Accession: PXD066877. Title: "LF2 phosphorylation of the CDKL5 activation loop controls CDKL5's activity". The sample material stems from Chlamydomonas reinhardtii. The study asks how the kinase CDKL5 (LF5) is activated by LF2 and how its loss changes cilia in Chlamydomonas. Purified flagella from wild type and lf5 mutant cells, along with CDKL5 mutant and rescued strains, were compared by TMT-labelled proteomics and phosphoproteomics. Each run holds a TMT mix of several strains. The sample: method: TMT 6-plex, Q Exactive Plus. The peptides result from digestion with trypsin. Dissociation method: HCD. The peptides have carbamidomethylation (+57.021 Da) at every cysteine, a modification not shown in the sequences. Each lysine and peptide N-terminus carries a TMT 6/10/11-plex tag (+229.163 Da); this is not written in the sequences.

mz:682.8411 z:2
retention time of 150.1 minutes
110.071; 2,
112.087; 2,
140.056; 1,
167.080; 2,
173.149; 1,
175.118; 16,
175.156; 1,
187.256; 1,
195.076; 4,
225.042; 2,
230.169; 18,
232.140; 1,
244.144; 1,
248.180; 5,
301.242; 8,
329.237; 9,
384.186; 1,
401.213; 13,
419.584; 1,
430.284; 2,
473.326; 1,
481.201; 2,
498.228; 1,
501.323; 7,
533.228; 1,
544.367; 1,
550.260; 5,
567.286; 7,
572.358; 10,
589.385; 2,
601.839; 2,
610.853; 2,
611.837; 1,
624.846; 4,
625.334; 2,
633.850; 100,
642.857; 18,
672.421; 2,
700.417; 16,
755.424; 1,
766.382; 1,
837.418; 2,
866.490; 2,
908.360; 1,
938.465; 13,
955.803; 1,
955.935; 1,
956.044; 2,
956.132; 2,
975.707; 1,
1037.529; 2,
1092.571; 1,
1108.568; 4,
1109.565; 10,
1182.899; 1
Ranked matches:
- VTAAQPS[Phospho]PER [99%]
PTMs: phosphorylation on S7; Formula: C52[13C]4H95N15[15N]O21P; Error: -1.7 ppm; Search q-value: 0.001; Protein: EF-hand domain-containing protein (CHLRE_12g509350v5, A0A2K3D2Q7); Organism: Chlamydomonas reinhardtii; Residues the ladder does not order: P6-S7, P8-E9
Fragment annotation:
110.071; 2 "none",
112.087; 2 "Imm-R-NH3",
140.056; 1 "none",
167.080; 2 "none",
173.149; 1 "none",
175.118; 16 "y1",
175.156; 1 "none",
187.256; 1 "none",
195.076; 4 "none",
225.042; 2 "none",
230.169; 18 "cleaved tag",
232.140; 1 "none",
244.144; 1 "none",
248.180; 5 "none",
301.242; 8 "a1",
329.237; 9 "b1",
384.186; 1 "y3-NH3",
401.213; 13 "y3",
419.584; 1 "none",
430.284; 2 "b2",
473.326; 1 "a3",
481.201; 2 "none",
498.228; 1 "none",
501.323; 7 "b3",
533.228; 1 "none",
544.367; 1 "a4",
550.260; 5 "none",
567.286; 7 "y5-H3PO4",
572.358; 10 "b4",
589.385; 2 "none",
601.839; 2 "none",
610.853; 2 "none",
611.837; 1 "none",
624.846; 4 "none",
625.334; 2 "none",
633.850; 100 "prec-H3PO4^2+",
642.857; 18 "none",
672.421; 2 "a5",
700.417; 16 "b5",
755.424; 1 "none",
766.382; 1 "y7-H3PO4",
837.418; 2 "y8-H3PO4",
866.490; 2 "b7-H3PO4",
908.360; 1 "none",
938.465; 13 "y9-H3PO4",
955.803; 1 "none",
955.935; 1 "none",
956.044; 2 "none",
956.132; 2 "none",
975.707; 1 "none",
1037.529; 2 "none",
1092.571; 1 "none",
1108.568; 4 "none",
1109.565; 10 "none",
1182.899; 1 "none"